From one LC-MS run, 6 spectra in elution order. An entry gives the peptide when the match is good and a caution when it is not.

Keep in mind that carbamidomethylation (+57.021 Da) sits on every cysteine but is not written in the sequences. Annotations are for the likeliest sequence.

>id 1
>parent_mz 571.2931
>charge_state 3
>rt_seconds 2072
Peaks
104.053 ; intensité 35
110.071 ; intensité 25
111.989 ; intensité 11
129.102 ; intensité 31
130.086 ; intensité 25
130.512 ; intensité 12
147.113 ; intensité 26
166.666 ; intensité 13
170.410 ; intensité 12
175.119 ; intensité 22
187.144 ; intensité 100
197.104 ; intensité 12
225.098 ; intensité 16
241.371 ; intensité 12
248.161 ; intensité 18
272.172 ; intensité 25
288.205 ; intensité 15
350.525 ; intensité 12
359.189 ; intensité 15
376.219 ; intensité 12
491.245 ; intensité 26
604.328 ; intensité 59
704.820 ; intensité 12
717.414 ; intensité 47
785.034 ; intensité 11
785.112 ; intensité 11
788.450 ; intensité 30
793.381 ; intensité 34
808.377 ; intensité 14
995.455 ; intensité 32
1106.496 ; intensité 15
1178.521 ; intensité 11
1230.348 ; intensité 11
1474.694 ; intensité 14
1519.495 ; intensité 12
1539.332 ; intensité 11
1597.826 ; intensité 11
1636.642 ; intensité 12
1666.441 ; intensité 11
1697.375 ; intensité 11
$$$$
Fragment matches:
147.11  y1 +K
248.16  y2 +T
376.22  y3 +Q
491.25  y4 +D
604.33  y5 +L
717.41  y6 +L
788.45  y7 +A
793.38  b7
995.46  b9 +MA
129.10  y1-H2O
130.09  y1-NH3
359.19  y3-NH3
187.14  a2
197.10  SH-CO internal
225.10  SH internal
104.05  imm M
110.07  imm H
Interpretation: TLSHPQ(deam)QMALLDQTK, 50%; or TLSHPQQ(deam)MALLDQTK, 50%
The site of the modification is ambiguous.
Precursor neutral mass: 1710.857 Da

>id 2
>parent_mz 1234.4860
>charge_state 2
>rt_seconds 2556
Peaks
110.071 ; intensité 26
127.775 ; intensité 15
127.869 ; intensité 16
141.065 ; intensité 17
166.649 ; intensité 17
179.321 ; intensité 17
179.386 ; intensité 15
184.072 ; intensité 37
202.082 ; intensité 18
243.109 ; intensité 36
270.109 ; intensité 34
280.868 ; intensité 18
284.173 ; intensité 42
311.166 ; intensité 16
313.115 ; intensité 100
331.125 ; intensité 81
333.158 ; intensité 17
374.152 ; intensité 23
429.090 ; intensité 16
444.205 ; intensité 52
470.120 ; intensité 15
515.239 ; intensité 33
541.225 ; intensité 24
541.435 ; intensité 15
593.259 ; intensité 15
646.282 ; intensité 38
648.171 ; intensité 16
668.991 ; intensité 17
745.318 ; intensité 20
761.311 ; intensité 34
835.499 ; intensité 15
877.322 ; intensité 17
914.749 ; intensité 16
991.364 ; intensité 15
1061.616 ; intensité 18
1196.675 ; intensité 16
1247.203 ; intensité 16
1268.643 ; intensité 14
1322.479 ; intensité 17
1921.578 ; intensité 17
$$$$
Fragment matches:
284.17  y2 +HK
515.24  y4 +AC
646.28  y5 +M
761.31  y6 +D
991.36  y8 +DD
202.08  b2 +(carb)-GT
331.13  b3 +E
444.21  b4 +L
184.07  b2-H2O
313.12  b3-H2O
541.23  b5-H2O
110.07  imm H
Interpretation: (carb)-GTELDCGIETDSGVDDDMACHK, 90%
Elemental formula: C95H150N28O43S3
Precursor error: +0.0 ppm
Share of listed intensity explained: 50%
Precursor neutral mass: 2466.957 Da

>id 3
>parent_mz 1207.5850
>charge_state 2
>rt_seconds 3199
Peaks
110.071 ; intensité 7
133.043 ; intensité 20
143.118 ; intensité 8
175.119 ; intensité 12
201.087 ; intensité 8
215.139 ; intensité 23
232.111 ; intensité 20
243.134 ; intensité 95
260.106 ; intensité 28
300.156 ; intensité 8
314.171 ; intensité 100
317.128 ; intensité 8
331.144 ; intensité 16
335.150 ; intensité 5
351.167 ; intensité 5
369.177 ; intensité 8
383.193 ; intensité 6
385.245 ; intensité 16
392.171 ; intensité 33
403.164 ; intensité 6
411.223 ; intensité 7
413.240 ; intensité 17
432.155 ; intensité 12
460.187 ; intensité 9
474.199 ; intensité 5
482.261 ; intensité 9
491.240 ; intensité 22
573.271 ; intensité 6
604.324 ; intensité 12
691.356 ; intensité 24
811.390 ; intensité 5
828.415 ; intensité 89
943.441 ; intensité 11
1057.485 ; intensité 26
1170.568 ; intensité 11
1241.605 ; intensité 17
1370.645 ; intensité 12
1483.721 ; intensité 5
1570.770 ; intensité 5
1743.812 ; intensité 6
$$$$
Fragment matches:
175.12  y1 +R
335.15  y2 +C
392.17  y3 +G
491.24  y4 +V
604.32  y5 +I
691.36  y6 +S
828.42  y7 +H
943.44  y8 +D
1057.49  y9 +N
1170.57  y10 +I
1241.61  y11 +A
1370.65  y12 +E
1483.72  y13 +I
1570.77  y14 +S
243.13  b2 +IE
314.17  b3 +A
413.24  b4 +V
573.27  b5 +C
811.39  y7-NH3
215.14  a2
385.25  a4
201.09  EA internal
232.11  VC-CO internal
260.11  VC internal
300.16  EAV internal
317.13  CVG internal
331.14  AVC internal
432.16  CVGD internal
460.19  EAVC internal
110.07  imm H
133.04  imm C(cam)
Interpretation: IEAVCVGDSIEAINDHSIVGCR, 99%
Elemental formula: C99H164N30O36S2
Precursor error: +7.8 ppm
Share of listed intensity explained: 92%
Precursor neutral mass: 2413.155 Da

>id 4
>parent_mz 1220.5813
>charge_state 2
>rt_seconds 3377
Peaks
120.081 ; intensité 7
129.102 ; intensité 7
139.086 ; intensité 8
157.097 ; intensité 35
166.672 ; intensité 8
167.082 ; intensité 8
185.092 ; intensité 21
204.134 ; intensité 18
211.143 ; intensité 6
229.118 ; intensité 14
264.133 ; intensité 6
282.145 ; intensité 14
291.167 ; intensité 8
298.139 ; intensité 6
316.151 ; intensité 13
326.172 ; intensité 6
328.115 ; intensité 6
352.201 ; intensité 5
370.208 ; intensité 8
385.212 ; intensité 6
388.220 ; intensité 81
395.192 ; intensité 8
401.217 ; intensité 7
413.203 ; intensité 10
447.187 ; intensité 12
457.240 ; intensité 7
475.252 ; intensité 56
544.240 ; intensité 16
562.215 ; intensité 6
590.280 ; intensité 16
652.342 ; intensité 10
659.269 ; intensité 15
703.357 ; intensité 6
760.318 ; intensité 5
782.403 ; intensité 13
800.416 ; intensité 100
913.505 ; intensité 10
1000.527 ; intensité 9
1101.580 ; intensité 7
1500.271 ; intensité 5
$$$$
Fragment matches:
204.13  y2 +GK
291.17  y3 +S
388.22  y4 +P
475.25  y5 +S
590.28  y6 +D
703.36  y7 +L
800.42  y8 +P
913.51  y9 +L
1000.53  y10 +S
1101.58  y11 +T
229.12  b2 +LD
316.15  b3 +S
413.20  b4 +P
129.10  y1-H2O
370.21  y4-H2O
457.24  y5-H2O
782.40  y8-H2O
298.14  b3-H2O
395.19  b4-H2O
385.21  a4
157.10  SP-CO internal
167.08  SP-H2O internal
185.09  SP internal
211.14  LP internal
264.13  SPP-H2O internal
282.15  SPP internal
326.17  PLD internal
447.19  PSFD internal
544.24  PPSFD internal
120.08  imm F
Interpretation: LDSPPSFDNTTYTSLPLDSPSGK at M+1, 60%; or LDSPPSFDN(deam)TTYTSLPLDSPSGK, 25%
Either deamidation, or the instrument picked a heavier isotope.
Precursor neutral mass: 2439.148 Da (M+1 peak)

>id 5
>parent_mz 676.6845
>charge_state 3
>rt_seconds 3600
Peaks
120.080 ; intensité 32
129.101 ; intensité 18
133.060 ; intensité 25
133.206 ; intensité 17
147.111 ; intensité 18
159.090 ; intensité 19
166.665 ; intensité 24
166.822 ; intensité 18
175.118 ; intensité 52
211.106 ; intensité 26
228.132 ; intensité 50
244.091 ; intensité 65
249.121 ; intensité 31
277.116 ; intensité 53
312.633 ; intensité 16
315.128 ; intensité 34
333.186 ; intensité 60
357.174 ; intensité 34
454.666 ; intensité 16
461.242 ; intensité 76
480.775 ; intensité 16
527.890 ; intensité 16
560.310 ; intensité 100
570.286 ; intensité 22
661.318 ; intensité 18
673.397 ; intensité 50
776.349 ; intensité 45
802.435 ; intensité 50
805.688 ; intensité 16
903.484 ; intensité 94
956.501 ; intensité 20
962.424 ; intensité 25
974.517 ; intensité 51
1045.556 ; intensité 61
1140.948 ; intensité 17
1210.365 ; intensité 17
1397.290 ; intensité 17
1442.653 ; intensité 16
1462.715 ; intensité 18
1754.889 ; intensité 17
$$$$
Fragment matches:
175.12  y1 +R
333.19  y3 +AS
461.24  y4 +Q
560.31  y5 +V
673.40  y6 +L
802.44  y7 +E
903.48  y8 +T
974.52  y9 +A
1045.56  y10 +A
228.13  b2 +LN
357.17  b3 +E
570.29  b6 +AAA
956.50  y9-H2O
211.11  b2-NH3
244.09  NE internal
315.13  NEA internal
Interpretation: LNEAAAGLN(deam)QAATELVQASR, 55%; or LNEAAAGLNQ(deam)AATELVQASR, 35%; or LNEAAAGLNQAATELVQASR at M+1, 10%
Precursor neutral mass: 2027.032 Da

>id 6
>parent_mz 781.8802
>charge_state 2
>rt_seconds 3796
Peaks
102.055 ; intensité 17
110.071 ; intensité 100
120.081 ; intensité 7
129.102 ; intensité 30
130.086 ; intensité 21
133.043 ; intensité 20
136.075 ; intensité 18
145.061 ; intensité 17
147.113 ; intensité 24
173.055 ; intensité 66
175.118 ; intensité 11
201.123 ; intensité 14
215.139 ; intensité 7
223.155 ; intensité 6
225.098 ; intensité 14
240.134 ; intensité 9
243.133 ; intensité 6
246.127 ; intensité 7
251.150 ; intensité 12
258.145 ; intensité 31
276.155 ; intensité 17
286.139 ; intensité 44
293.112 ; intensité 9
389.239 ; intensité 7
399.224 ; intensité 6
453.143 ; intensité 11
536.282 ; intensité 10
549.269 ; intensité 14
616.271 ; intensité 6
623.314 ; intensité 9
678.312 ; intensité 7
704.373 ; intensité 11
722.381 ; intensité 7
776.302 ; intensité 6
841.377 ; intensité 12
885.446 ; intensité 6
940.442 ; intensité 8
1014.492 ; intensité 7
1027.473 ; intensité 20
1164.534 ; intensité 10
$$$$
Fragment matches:
147.11  y1 +K
276.16  y2 +E
389.24  y3 +I
549.27  y4 +C
678.31  y5 +E
841.38  y6 +Y
940.44  y7 +V
1027.47  y8 +S
1164.53  y9 +H
173.06  b1 +(carb)-E
286.14  b2 +I
399.22  b3 +L
536.28  b4 +H
623.31  b5 +S
722.38  b6 +V
885.45  b7 +Y
1014.49  b8 +E
129.10  y1-H2O
130.09  y1-NH3
704.37  b6-H2O
145.06  a1
258.15  a2
215.14  IE-CO internal
223.16  LH-CO internal
225.10  HS internal
243.13  IE internal
251.15  LH internal
293.11  YE internal
453.14  YEC internal
102.06  imm E
110.07  imm H
133.04  imm C(cam)
136.08  imm Y
Interpretation: (carb)-EILHSVYECIEK, 99%
Elemental formula: C68H107N17O23S
Precursor error: +0.8 ppm
Share of listed intensity explained: 91%
Precursor neutral mass: 1561.746 Da

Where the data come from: Organism(s): Homo sapiens. Experimental condition: clinical group: histologically normal; time: adult; material: platelets; extract: basic reversed-phase peptide fractionation; method: basic reversed-phase fractionation, LTQ Orbitrap Velos; fraction: 06. Enzyme used for proteolysis: trypsin. Precursors were fragmented using HCD.